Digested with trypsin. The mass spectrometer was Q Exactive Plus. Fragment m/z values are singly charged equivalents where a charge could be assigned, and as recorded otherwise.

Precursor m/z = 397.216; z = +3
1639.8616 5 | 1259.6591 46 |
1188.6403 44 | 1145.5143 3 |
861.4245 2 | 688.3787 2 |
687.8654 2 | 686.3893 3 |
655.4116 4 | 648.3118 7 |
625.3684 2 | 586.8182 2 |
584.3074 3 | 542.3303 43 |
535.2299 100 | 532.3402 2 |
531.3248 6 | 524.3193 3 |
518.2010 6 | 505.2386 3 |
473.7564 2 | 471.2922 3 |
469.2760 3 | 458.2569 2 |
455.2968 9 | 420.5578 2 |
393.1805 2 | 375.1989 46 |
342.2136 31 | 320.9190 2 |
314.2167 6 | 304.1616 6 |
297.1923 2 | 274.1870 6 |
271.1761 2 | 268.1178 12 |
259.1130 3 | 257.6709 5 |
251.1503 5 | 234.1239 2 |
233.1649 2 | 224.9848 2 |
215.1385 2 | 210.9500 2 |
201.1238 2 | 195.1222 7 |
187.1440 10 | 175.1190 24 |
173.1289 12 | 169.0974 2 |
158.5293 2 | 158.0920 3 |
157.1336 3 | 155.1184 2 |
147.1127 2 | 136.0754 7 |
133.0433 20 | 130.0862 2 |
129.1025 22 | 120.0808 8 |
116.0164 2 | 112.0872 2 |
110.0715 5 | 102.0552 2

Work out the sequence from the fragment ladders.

The precursor's neutral mass is 1188.626 Da, given m/z 397.216 and charge 3+.

y ladder, starting at 19.018 for water plus a proton, read from the C-terminus:
y1 175.1190: +156.1012 = R
y2 304.1616: +129.0426 = E
y3 375.1989: +71.0373 = A
y4 535.2299: +160.0310 = C(+57.02)
y5 648.3118: +113.0819 = L/I
y ion 861.4245: +213.1127 = a gap (could be G + R, or N + V, in either order)
Remaining mass between the last y ion and MH+: 328.21 = a gap, not read here

We read the b series from the N-terminus, starting from a proton (1.007):
b2 201.1238: +200.1165 = a gap (could be L/I + S, or T + V, in either order)
b ion 471.2922: +270.1684 = a gap, not read here
b ion 542.3303: +71.0381 = A
b ion 655.4116: +113.0813 = L/I

b 201.1238 plus y 861.4245 differs from the neutral mass plus two protons by 128.09 = K
b 471.2922 plus y 861.4245 differs from the neutral mass plus two protons by 142.08 = possibly A + A

Result: [200.1165 Da]K[142.08 Da]ALC[+57.0215]AER, incomplete where a mass is shown. L is written for L/I.

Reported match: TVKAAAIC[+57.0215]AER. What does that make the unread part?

TV weighs 200.116, for the gap of 200.1165.
AA weighs 142.074, for the gap of 142.08.
Its calculated mass is 1188.628 Da, and the precursor gives 1188.626.

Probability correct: 99%
Assignments: 102.06 (E immonium); 112.09 (R-NH3 immonium); 133.04 (C(cam) immonium); 158.09 (y1-NH3); 173.13 (a2); 175.12 (y1); 201.12 (b2); 259.11 (y4-H2O 2+); 268.12 (y4 2+); 271.18 (KAA internal); 304.16 (y2); 342.21 (KAAA internal); 375.20 (y3); 471.29 (b5); 518.20 (y4-NH3); 524.32 (b6-H2O); 535.23 (y4); 542.33 (b6); 648.31 (y5); 655.41 (b7); 861.42 (y8)